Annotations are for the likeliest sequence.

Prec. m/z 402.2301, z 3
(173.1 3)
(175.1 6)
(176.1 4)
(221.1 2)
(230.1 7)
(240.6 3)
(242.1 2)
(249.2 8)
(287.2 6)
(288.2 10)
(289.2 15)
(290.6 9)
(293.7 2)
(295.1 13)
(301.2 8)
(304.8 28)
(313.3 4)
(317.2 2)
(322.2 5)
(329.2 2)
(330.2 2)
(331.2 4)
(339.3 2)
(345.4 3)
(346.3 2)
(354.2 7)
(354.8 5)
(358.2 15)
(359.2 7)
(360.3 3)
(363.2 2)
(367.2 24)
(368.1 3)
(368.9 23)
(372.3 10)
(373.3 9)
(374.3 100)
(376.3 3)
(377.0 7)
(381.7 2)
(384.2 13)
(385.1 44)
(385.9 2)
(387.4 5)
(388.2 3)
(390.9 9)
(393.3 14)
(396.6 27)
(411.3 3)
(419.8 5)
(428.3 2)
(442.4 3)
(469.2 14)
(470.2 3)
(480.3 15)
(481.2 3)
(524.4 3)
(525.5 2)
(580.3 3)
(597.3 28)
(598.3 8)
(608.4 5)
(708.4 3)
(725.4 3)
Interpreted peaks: y1 = 175.1; b3^2 = 304.8; y2 = 322.2; y5^2 = 363.2; b1 = 367.2; b1 iso1 = 368.1; b4^2 = 368.9; precursor-H2O^3 = 396.6; y6^2 = 419.8; y3 = 469.2; y3 iso1 = 470.2; b2 = 480.3; b2 iso1 = 481.2; y4 = 597.3; y4 iso1 = 598.3; b3 = 608.4; y5 = 725.4
Leading candidate: (+229.16)-HLQQFFR
Probability: 99%
Other contenders: n/a
Modified residues: a TMT 6/10/11-plex tag on the N-terminus
Molecular formula: C54[13C]4H86N15[15N]O12
Error: -2.6 ppm
Explained intensity: 34%
Backbone bonds with an ion: 6 of 6
From protein: Spectrin alpha chain, non-erythrocytic 1 (Sptan1, P16546)
Location: 574-580
Organism: Mus musculus
Measured neutral mass: 1203.668 Da
Stretches of unproven order: none

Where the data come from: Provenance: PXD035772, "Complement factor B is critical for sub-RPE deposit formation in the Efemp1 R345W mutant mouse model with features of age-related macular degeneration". Taxonomy: Mus musculus. Proteins were proteolysed with trypsin. These are CID spectra acquired on Orbitrap Fusion Lumos. Fragment masses are of low resolution, good to about 0.5 m/z.